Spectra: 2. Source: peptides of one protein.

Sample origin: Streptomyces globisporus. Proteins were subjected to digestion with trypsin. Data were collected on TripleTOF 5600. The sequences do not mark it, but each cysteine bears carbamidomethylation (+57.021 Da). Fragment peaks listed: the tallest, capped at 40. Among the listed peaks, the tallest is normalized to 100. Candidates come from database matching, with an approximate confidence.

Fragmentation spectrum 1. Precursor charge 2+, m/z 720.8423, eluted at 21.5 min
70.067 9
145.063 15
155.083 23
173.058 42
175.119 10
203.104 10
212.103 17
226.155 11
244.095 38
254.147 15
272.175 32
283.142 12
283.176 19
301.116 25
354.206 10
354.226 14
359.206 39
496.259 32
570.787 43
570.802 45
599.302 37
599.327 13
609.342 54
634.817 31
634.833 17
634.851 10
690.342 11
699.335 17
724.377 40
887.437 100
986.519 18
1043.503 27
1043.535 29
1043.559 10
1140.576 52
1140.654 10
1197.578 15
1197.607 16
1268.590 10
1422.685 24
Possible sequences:
1) (carb)-EAGPGVYDIHSPR - 90%
Peaks accounted for:
m/z 70.067: P immonium
m/z 145.063: a1
m/z 155.083: int(GP)
m/z 173.058: b1
m/z 175.119: y1
m/z 212.103: int(GPG)
m/z 244.095: b2
m/z 272.175: y2
m/z 283.142: int(AGPG)
m/z 301.116: b3
m/z 359.206: y3
m/z 496.259: y4
m/z 570.787: y10++
m/z 599.302: y11++
m/z 609.342: y5
m/z 634.817: y12++
m/z 724.377: y6
m/z 887.437: y7
m/z 986.519: y8
m/z 1043.535: y9
m/z 1140.576: y10
m/z 1197.607: y11

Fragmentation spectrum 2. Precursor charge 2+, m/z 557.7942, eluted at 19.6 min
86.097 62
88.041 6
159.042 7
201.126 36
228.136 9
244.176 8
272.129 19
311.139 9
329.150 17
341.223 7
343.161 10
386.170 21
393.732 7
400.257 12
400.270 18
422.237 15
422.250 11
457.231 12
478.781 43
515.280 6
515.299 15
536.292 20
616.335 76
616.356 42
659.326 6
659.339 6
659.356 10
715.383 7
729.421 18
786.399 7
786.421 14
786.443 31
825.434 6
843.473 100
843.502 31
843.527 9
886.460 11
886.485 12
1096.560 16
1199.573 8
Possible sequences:
1) (carb)-DLGGLTDRPK - 85%
Peaks accounted for:
m/z 86.097: L/I immonium
m/z 88.041: D immonium
m/z 159.042: b1
m/z 228.136: int(LGG)
m/z 272.129: b2
m/z 311.139: b3-H2O
m/z 329.150: b3
m/z 341.223: int(LGGL)
m/z 386.170: b4
m/z 393.732: y7++
m/z 400.270: y3
m/z 422.237: y8++
m/z 478.781: y9++
m/z 515.299: y4
m/z 616.335: y5
m/z 729.421: y6
m/z 786.443: y7
m/z 843.473: y8

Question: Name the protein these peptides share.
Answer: 5-methyltetrahydropteroyltriglutamate--homocysteine methyltransferase (metE, A0ABN8VG45).

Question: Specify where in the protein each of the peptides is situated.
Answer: DLGGLTDRPK (237-246), EAGPGVYDIHSPR (700-712).

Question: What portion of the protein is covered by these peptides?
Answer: 3% coverage, from 23 of 774 residues.